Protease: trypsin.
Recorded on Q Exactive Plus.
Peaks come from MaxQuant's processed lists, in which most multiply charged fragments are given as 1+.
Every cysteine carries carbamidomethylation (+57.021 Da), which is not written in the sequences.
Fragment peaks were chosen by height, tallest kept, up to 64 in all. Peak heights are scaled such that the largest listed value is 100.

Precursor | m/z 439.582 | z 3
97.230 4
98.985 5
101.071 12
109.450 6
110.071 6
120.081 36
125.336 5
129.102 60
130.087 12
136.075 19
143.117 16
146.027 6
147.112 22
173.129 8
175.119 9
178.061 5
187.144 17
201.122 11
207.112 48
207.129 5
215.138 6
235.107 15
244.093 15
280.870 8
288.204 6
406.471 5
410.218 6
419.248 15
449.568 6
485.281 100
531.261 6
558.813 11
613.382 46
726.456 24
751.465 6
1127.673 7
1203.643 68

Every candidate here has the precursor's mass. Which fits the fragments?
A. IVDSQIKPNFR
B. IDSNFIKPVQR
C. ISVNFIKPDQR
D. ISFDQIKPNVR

D

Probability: 0.99
Marked peaks:
101.071: imm. Q
120.081: imm. F
173.129: a2
175.119: y1
201.122: b2
207.112: int SF-CO
235.107: int SF
244.093: int DQ
419.248: y7-NH3++
485.281: y4
558.813: y9++
613.382: y5
726.456: y6
1203.643: y10